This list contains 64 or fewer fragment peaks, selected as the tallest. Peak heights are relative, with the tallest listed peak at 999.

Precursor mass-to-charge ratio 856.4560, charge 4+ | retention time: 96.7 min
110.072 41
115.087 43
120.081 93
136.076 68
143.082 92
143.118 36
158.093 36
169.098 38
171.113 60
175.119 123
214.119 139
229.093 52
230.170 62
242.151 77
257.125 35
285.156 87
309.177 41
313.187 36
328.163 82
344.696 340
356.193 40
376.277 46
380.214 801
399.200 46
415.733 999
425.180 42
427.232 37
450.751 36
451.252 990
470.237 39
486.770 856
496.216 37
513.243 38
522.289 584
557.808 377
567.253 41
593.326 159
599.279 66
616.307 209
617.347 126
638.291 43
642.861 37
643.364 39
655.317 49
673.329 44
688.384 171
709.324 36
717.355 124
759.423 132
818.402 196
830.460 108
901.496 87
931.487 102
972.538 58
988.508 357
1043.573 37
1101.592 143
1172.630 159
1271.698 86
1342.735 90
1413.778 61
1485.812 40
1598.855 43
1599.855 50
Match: [TMT6plex]-SSAAAAAAAAAAAVAAAGGNVNAAAVALGLTTPTGGER, 0.99
Chemical formula: C141[13C]4H245N44[15N]O50; Error: -4.9 ppm; Explained intensity: 34%; Cleavages seen: 19 of 37; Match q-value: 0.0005; Protein match: Sex determination protein fruitless (fru, Q8IN81); Position in protein: 290-327; Organism: Drosophila melanogaster; Precursor neutral mass: 3421.795 Da
Peak labels: {"988.508": "y(10)", "616.307": "y(6)", "818.402": "y(8)", "688.384": "b(6)", "1172.630": "y(12)", "1101.592": "y(11)", "214.119": "int AAA", "759.423": "b(7)", "617.347": "b(5)", "717.355": "y(7)", "175.119": "y(1)", "830.460": "b(8)", "931.487": "y(9)", "1342.735": "y(14)", "285.156": "int VNA", "901.496": "b(9)", "1271.698": "y(13)", "328.163": "int NVN", "242.151": "int AAV", "599.279": "y(6)-NH3", "230.170": "intact tag", "1413.778": "y(15)", "972.538": "b(10)", "229.093": "int GGN", "1599.855": "y(17) iso1", "399.200": "int NVNA", "1598.855": "y(17)", "356.193": "int VNAA", "1043.573": "b(11)", "158.093": "y(1)-NH3", "313.187": "int AAAV", "257.125": "int NAA"}

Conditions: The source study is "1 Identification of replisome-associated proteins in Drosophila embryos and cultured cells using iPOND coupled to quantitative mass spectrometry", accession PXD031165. Derived from Drosophila melanogaster. Sample conditions: extract: iPOND streptavidin pull-down of EdU-labelled nascent chromatin; multiplexed conditions: EdU pulse and thymidine chase replicates. Digestion protease: trypsin. Fragmentation = HCD.